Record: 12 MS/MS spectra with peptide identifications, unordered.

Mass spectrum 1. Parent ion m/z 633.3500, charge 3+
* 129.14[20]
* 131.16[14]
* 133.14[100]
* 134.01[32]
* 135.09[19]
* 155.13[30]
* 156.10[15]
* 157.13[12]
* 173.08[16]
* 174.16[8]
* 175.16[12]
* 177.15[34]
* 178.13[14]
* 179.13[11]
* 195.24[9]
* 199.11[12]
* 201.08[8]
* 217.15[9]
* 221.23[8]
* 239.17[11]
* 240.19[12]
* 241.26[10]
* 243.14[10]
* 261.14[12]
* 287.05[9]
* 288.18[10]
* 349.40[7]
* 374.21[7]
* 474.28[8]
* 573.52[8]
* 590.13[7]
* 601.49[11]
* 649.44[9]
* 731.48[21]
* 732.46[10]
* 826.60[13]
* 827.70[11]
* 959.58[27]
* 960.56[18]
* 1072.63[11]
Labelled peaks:
ion	m/z
y1	175.16
y3	474.28
y4	573.52
y6	731.48
y7	959.58
y8	1072.63
y10(2+)	649.44
b5	601.49
b7	826.60
y6 M+1	732.46
y7 M+1	960.56
ID: VKPYLPQIC[+125.0477]GTVLWR (confidence 90%)
Protein's organism: Homo sapiens

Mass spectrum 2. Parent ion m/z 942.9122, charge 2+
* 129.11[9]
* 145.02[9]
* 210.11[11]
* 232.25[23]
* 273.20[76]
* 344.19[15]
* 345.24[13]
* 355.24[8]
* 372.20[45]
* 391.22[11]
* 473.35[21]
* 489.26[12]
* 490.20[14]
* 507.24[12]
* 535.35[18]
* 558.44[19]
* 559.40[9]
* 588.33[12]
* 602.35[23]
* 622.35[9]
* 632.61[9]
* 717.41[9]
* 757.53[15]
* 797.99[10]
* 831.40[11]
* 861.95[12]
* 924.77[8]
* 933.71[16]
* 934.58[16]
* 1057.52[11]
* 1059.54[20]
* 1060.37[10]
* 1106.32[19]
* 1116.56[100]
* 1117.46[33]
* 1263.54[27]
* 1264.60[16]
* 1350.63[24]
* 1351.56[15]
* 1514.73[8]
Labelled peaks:
ion	m/z
y2	232.25
y3	345.24
y5	473.35
y6	602.35
y7	717.41
y8	831.40
y9	1059.54
y10	1116.56
y11	1263.54
y11(2+)	632.61
y12	1350.63
y13(2+)	757.53
b2	145.02
b3	273.20
b4	372.20
b5	535.35
b6	622.35
y14-18(2+)	797.99
y15-18(2+)	861.95
b4-17	355.24
a4	344.19
a5	507.24
y9 M+1	1060.37
y10 M+1	1117.46
y11 M+1	1264.60
y12 M+1	1351.56
ID: SGQVYSFGC[+125.0477]NDEGALGR (confidence 90%)
Protein's organism: Homo sapiens

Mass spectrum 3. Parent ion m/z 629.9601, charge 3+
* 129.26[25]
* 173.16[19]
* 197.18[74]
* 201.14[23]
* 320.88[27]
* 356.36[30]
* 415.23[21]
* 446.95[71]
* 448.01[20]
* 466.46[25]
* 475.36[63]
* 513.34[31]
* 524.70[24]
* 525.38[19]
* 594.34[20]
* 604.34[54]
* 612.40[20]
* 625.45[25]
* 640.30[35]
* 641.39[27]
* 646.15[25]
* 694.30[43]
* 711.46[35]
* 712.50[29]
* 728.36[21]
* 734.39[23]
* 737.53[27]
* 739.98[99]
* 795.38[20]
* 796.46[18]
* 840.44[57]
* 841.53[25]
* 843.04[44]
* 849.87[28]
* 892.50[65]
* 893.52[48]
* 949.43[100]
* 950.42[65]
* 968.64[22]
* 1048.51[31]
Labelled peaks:
ion	m/z
y5	694.30
y6	795.38
y7	892.50
y7(2+)	446.95
y8	949.43
y8(2+)	475.36
y9	1048.51
y9(2+)	524.70
y13(2+)	737.53
b4	415.23
b6	640.30
b6(2+)	320.88
b7	711.46
b7(2+)	356.36
b8	840.44
y8-18(2+)	466.46
y13-18(2+)	728.36
a6	612.40
b8 M+1	841.53
y8 M+1	950.42
ID: PSETPQAEVGPTGC[+125.0477]PHR (confidence 90%)
Protein's organism: Homo sapiens

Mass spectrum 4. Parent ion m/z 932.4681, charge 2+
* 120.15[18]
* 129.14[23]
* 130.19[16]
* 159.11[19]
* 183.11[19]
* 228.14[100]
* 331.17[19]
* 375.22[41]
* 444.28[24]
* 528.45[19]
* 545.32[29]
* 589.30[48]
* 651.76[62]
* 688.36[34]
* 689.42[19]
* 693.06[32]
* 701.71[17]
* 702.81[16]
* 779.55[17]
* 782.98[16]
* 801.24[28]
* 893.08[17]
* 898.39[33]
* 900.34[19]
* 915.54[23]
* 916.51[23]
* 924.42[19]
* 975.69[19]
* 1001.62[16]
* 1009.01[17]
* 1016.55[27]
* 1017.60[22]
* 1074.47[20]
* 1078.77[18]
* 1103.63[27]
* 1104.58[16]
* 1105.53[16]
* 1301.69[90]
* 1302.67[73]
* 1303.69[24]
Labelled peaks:
ion	m/z
y4	589.30
y5	688.36
y7	915.54
y8	1016.55
y9	1103.63
y11	1301.69
y11(2+)	651.76
b2	228.14
b3	375.22
y12-18(2+)	693.06
b4-18	444.28
b5-18	545.32
Imm-F	120.15
y5 M+1	689.42
y8 M+1	1017.60
y9 M+1	1104.58
y11 M+1	1302.67
ID: LNFSTPTSTNIVSVC[+125.0477]R (confidence 90%)
Protein's organism: Homo sapiens

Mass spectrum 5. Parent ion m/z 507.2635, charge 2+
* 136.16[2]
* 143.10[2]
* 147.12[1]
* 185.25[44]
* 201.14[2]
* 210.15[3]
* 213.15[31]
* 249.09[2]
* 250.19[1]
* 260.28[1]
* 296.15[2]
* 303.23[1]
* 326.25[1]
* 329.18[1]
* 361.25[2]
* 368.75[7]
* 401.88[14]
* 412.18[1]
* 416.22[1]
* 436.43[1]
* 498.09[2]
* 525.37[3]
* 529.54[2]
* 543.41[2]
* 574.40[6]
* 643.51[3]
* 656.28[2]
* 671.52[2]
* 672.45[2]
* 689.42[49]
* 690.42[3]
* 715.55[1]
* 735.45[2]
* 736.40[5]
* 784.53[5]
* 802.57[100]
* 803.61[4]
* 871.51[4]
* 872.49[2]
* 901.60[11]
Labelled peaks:
ion	m/z
y5	643.51
y6	871.51
b2	143.10
y6 M+1	872.49
ID: AAC[+125.0477]NLLQR (confidence 90%)
Protein's organism: Homo sapiens

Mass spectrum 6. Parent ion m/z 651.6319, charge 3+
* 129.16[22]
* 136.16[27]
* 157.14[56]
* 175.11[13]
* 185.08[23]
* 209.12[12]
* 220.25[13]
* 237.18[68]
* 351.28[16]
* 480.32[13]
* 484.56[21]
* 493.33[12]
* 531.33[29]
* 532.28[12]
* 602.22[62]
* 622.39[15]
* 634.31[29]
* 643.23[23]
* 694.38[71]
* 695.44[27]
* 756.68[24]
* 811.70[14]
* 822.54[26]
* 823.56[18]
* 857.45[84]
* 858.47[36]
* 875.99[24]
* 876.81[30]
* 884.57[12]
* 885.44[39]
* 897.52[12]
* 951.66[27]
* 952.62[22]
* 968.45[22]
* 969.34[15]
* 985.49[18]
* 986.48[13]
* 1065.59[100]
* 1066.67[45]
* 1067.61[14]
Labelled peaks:
ion	m/z
y1	175.11
y3	531.33
y4	694.38
y5	857.45
y6	985.49
y6(2+)	493.33
y11(2+)	756.68
b2	185.08
b8	897.52
y13-18(2+)	875.99
y1-18 or a2	157.14
b9 or y6-17	968.45
Imm-Y	136.16
y3 M+1	532.28
y4 M+1	695.44
y5 M+1	858.47
y6 M+1	986.48
ID: ALEQKPDDAQYYC[+125.0477]QR (confidence 90%)
Protein's organism: Homo sapiens

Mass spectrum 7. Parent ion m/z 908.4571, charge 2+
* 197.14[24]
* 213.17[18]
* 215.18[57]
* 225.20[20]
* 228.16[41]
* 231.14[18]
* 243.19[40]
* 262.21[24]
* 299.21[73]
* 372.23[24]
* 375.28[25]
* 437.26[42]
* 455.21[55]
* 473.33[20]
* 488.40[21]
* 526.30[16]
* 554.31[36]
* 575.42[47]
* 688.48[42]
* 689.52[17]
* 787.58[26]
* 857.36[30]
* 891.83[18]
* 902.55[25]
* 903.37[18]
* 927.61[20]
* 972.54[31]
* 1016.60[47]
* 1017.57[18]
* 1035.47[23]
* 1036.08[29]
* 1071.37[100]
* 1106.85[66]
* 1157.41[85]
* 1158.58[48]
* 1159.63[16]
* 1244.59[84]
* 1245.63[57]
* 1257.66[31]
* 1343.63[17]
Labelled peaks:
ion	m/z
y2	262.21
y3	375.28
y4	488.40
y5	575.42
y6	688.48
y7	787.58
y8	902.55
y9	1016.60
y10	1244.59
y11	1343.63
b2	243.19
b3	372.23
b4	473.33
b2-18	225.20
b4-18	455.21
b5-18	554.31
a2	215.18
y6 M+1	689.52
y8 M+1	903.37
y9 M+1	1017.57
y10 M+1	1245.63
ID: ELETVC[+125.0477]NDVLSLLDK (confidence 90%)
Protein's organism: Homo sapiens

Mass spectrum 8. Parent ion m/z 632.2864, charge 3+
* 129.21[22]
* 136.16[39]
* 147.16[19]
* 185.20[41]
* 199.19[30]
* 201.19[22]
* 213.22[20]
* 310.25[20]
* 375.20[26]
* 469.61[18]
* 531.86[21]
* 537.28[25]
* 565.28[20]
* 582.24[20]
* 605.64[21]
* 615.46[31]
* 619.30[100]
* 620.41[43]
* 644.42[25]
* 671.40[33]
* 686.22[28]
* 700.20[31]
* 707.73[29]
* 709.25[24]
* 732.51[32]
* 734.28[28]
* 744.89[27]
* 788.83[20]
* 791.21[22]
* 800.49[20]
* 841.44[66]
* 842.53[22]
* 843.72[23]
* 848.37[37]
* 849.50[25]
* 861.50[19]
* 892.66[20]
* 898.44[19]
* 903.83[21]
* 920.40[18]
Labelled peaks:
ion	m/z
y1	147.16
y2	375.20
y5	732.51
b8	920.40
b10(2+)	582.24
y1-18	129.21
y13-18(2+)	800.49
b5(2+) or y4(2+)	310.25
y4 or b5	619.30
Imm-Y	136.16
ID: YNFHGTAEQDLPFC[+125.0477]K (confidence 90%)
Protein's organism: Homo sapiens

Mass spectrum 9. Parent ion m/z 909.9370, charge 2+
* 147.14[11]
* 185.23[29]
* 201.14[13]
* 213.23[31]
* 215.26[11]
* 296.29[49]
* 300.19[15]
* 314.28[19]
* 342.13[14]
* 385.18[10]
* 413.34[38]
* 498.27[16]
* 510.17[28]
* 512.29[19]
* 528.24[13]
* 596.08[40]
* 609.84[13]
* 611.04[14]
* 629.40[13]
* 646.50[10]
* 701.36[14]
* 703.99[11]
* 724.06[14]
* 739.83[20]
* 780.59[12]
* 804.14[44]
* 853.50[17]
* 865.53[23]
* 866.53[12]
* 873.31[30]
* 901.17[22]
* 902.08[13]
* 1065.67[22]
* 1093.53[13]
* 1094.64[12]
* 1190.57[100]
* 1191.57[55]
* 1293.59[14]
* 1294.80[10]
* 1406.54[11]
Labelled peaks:
ion	m/z
y5	701.36
y7	873.31
y9	1093.53
y10	1190.57
y10(2+)	596.08
y11(2+)	646.50
y12	1406.54
y12(2+)	703.99
y15(2+)	853.50
b2	215.26
b3	314.28
b4	413.34
b5	528.24
b6	629.40
y2-18	385.18
b3-18	296.29
p-18(2+)	901.17
y10 M+1	1191.57
ID: LTVVDTPGYGDAINC[+125.0477]R (confidence 90%)
Protein's organism: Homo sapiens

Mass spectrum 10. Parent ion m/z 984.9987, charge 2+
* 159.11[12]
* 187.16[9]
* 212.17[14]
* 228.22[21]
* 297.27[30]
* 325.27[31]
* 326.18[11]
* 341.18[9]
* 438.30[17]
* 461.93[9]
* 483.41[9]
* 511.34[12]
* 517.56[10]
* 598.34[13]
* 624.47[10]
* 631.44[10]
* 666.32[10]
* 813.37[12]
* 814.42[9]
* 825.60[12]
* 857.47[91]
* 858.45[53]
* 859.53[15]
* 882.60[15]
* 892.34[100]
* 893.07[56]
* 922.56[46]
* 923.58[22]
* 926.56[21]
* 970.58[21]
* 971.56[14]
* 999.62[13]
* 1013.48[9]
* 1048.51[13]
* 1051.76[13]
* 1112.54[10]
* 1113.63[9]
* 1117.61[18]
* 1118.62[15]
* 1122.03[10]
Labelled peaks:
ion	m/z
y7	857.47
y8	970.58
y9	1117.61
y15(2+)	892.34
b2	187.16
b4	341.18
b6	511.34
b7	624.47
b9	999.62
b10	1112.54
y7 M+1	858.45
y8 M+1	971.56
y9 M+1	1118.62
ID: GEPGGILC[+125.0477]FLPGWQEIK (confidence 90%)
Protein's organism: Homo sapiens

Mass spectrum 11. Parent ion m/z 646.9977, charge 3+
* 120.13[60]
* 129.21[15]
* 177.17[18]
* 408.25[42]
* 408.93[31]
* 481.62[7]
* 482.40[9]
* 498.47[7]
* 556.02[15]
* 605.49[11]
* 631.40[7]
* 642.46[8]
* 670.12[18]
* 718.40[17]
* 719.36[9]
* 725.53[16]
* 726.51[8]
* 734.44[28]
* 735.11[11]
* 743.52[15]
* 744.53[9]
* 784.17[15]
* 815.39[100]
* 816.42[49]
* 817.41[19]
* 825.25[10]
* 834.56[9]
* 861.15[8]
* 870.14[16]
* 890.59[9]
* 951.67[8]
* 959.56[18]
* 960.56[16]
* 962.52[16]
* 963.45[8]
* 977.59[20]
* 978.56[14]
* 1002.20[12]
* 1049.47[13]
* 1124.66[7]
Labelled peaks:
ion	m/z
y5	718.40
y6	815.39
y6(2+)	408.25
y7	962.52
y7(2+)	481.62
y8	1049.47
b6	642.46
b7	743.52
b8	890.59
b9	977.59
b10	1124.66
y1-18	129.21
b9-18	959.56
b12(2+) or b7-18	725.53
Imm-F	120.13
y5 M+1	719.36
b7 M+1	744.53
y6 M+1	816.42
y7 M+1	963.45
b9 M+1	978.56
ID: KLPVGFTFSFPC[+125.0477]QQSK (confidence 90%)
Protein's organism: Homo sapiens

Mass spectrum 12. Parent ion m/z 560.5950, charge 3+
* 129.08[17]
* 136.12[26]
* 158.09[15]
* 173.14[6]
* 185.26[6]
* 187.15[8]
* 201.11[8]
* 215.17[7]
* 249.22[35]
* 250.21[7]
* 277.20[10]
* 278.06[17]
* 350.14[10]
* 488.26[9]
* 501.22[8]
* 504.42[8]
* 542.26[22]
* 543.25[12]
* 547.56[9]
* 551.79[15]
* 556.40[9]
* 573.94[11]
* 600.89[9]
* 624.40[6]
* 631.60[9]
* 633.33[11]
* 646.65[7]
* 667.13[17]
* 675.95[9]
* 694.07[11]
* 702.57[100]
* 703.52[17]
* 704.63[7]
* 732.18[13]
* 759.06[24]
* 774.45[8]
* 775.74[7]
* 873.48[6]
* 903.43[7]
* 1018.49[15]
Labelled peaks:
ion	m/z
y4	633.33
y5	732.18
y7	903.43
y8	1018.49
y9(2+)	573.94
y10(2+)	631.60
y11(2+)	667.13
y12(2+)	702.57
y13(2+)	759.06
b2	277.20
y1-17	158.09
a2	249.22
Imm-Y	136.12
ID: YLAADKDGNVTC[+125.0477]ER (confidence 90%)
Protein's organism: Homo sapiens

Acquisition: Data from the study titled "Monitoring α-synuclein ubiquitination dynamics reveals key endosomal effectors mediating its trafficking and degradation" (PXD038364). The biological source of the sample is Homo sapiens. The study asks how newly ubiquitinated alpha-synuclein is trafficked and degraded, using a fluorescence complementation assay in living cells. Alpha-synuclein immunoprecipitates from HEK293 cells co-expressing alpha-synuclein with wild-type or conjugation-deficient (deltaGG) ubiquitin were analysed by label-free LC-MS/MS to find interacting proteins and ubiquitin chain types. Anti-alpha-synuclein immunoprecipitation, on-bead reduction, iodoacetamide alkylation, SMART Digest trypsin at 70°C; nanoLC on 50 cm EasySpray column, 60 min gradient; Orbitrap Fusion Lumos or Q Exactive, HCD with ion trap MS2, label-free MaxQuant quantification. Peptides were produced with trypsin as the protease. The fragment scans are low resolution (about ±0.5 m/z).